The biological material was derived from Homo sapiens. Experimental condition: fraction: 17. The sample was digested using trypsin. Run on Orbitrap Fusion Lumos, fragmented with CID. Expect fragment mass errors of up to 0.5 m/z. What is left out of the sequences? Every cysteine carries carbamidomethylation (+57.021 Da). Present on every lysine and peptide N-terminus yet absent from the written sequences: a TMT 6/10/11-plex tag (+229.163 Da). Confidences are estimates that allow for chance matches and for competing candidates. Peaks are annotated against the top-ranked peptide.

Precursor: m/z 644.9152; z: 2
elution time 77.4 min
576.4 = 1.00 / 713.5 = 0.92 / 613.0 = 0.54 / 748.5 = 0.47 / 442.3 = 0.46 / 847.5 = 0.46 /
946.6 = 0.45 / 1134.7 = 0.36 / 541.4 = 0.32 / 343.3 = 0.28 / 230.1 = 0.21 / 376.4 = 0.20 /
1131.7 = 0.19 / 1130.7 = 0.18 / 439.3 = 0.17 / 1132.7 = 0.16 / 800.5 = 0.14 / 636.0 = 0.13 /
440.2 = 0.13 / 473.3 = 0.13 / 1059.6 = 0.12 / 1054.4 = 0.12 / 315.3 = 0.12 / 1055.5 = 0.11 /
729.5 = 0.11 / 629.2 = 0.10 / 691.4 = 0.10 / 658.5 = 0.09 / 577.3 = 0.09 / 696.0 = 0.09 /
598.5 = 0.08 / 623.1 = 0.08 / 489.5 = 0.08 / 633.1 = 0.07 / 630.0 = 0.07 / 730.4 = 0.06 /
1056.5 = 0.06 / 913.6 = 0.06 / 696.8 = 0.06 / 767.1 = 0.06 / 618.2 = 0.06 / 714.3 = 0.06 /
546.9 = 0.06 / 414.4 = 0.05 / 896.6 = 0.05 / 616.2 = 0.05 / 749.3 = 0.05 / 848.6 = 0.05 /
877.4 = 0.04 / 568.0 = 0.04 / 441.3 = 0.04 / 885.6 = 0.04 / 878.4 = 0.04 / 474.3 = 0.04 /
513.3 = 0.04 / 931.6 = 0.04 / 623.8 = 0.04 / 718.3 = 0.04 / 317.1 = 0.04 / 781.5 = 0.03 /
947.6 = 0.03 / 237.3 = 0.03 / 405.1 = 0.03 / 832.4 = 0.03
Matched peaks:
376.4 y1
489.5 y2
576.4 y3
691.4 y4
748.5 y5
847.5 y6
946.6 y7
343.3 b1
442.3 b2
541.4 b3
598.5 b4
713.5 b5
800.5 b6
913.6 b7
896.6 b7-NH3
315.3 a1
414.4 a2
513.3 a3
885.6 a7
636.0 precursor-H2O 2+
577.3 y3 13C
749.3 y5 13C
848.6 y6 13C
947.6 y7 13C
Call: LVVGDSLK (0.99)
Mods: only the fixed ones
Molecular formula: C53[13C]8H107N11[15N]2O16
Theoretical neutral mass: 1287.8168 Da
Explained intensity: 59%
Cleavages seen: 7 of 7
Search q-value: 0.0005
Protein match: Protein PRRC2A (PRRC2A, P48634)
Protein positions: 1773-1780
Organism: Homo sapiens
Order taken from the database: none